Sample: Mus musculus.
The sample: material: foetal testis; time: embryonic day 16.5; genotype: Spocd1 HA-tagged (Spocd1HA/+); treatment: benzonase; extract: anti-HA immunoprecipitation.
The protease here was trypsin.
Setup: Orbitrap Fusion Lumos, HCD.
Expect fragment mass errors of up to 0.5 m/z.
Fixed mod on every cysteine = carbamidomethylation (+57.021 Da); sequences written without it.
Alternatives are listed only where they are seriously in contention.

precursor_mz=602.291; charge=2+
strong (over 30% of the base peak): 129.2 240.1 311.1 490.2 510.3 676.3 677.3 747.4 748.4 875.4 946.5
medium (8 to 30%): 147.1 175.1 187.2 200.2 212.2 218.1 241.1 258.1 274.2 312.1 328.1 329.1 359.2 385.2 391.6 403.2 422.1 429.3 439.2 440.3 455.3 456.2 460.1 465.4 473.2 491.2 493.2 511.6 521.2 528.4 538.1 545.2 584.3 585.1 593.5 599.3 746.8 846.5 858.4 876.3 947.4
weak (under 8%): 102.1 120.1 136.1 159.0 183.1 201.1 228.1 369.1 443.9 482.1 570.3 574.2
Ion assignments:
175.1  y1
274.2  y2
403.2  y3
490.2  y4
676.3  y5
747.4  y6
875.4  y7
946.5  y8
258.1  b2
329.1  b3
385.2  y3-H2O
473.2  y4-NH3
858.4  y7-NH3
240.1  b2-H2O
311.1  b3-H2O
439.2  b4-H2O
510.3  b5-H2O
102.1  a1
593.5  precursor-H2O^2
159.0  immonium W
491.2  y4 13C
677.3  y5 13C
748.4  y6 13C
876.3  y7 13C
947.4  y8 13C
Possible peptides:
1. EQAQAWSEVR (0.99)
Mods: none
Elemental formula: C51H78N16O18
Theoretical neutral mass: 1202.5680 Da
Bonds covered: 8 of 9
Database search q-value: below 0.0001
Source protein: HAUS augmin-like complex subunit 4 (Haus4, Q8BFT2)
Location: 63-72
Taxon: Mus musculus
Precursor neutral mass: 1202.567 Da
Residues the ladder does not order: E1-Q2